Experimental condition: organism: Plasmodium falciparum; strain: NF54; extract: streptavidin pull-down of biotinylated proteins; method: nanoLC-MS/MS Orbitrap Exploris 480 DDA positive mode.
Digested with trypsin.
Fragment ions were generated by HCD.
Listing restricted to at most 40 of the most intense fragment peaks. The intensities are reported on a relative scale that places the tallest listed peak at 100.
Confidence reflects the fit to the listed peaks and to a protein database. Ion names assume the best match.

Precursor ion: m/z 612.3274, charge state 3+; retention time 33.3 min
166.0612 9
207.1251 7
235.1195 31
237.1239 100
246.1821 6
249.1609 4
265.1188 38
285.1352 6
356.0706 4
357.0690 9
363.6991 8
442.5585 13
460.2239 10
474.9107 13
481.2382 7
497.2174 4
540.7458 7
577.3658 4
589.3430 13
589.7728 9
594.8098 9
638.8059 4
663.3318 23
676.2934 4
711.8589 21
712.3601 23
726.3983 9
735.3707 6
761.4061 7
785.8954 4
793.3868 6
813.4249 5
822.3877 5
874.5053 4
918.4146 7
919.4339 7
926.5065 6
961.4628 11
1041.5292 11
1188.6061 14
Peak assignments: y6 (735.37), y8 +PE (961.46), y8 2+ (481.24), b6 (761.41), b7 +L (874.51), a2 (249.16)
Best match: LYNKLELPELC[Carbamidomethyl]SDLK (0.60); or another sequence or form (0.40)
Measured neutral mass: 1833.960 Da